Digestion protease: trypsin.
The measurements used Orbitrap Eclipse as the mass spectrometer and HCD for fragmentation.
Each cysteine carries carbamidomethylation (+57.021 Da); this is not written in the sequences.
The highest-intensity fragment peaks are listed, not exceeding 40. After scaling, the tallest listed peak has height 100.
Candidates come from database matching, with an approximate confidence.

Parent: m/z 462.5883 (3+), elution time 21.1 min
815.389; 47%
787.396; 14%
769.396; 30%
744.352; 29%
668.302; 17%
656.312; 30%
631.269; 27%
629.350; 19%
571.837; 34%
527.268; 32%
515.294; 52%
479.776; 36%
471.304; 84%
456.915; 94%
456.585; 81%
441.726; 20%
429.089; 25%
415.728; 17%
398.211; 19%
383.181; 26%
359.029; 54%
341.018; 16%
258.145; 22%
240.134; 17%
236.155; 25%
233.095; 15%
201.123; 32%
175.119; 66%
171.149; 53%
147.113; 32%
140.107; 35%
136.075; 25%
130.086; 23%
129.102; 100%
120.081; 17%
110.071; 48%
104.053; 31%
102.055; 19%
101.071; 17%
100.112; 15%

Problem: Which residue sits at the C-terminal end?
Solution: R, arginine.

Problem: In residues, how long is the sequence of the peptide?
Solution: Peptide length = 11 residues.

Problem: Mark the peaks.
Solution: a1 101.071, immonium E 102.055, y1 175.119, y6++ 415.728, precursor-H2O+++ 456.585, precursor-NH3+++ 456.915, y7++ 479.776, y8++ 515.294, y9++ 571.837, y10++ 629.350

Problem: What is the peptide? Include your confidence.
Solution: QDLAKEEIQRR
Match confidence: near certain
Other possibilities: -

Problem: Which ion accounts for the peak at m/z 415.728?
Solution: The ion observed at m/z 415.728 is y6++. It represents the last 6 residues (EEIQRR), charge 2+.

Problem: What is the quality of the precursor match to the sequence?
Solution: Computed m/z 462.5880, giving +0.6 ppm error.

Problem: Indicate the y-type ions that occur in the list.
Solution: y1, y6, y7, y8, y9 and y10.